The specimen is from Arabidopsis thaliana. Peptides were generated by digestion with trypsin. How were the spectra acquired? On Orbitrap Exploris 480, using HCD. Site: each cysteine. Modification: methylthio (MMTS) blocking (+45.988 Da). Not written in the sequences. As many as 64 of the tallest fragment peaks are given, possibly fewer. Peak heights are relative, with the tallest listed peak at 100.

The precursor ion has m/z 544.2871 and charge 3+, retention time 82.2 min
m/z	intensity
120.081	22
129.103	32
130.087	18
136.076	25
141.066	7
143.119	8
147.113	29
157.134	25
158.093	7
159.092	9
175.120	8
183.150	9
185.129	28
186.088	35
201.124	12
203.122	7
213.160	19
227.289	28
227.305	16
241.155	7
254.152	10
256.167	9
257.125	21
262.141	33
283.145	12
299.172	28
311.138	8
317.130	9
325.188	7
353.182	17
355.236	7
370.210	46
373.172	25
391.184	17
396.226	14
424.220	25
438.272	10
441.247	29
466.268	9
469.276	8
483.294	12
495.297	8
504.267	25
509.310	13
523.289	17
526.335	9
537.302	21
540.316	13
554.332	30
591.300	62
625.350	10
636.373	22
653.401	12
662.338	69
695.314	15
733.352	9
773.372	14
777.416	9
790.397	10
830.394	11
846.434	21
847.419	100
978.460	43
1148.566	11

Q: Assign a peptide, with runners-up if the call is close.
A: IANALAVMGQASLEDK
Assignment confidence: 99%

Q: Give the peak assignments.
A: 847.419 y8, 662.338 y6, 591.300 y5, 370.210 b4, 978.460 y9, 186.088 internal-AN, 262.141 y2, 129.103 y1-H2O, 554.332 b6, 147.113 y1, 299.172 b3, 185.129 b2, 504.267 y4, 373.172 y3-H2O, 157.134 a2, 636.373 b7-NH3, 537.302 b6-NH3, 257.125 internal-ANA, 130.087 y1-NH3, 353.182 b4-NH3, 391.184 y3, 773.372 y7-NH3, 653.401 b7, 201.124 internal-SL, 483.294 b5, 830.394 y8-NH3, 1148.566 y11, 790.397 y7, 526.335 a6, 256.167 internal-ALA, 317.130 internal-MGQ, 466.268 b5-NH3, 355.236 internal-ALAV, 158.093 internal-AN-CO

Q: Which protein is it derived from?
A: Probable phosphoinositide phosphatase SAC9 (SAC9, Q7XZU0), residues 1035 to 1050; number of other genes with the same peptide: 4.

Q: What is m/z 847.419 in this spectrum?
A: The peak at m/z 847.419 is y8: the last 8 residues (GQASLEDK), charge 1+.

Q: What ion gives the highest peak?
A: mz=847.419; ion=y8; description=the last 8 residues (GQASLEDK), charge 1+

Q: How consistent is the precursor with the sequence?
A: The calculated m/z comes out at 544.2871, for an error of -0.1 ppm.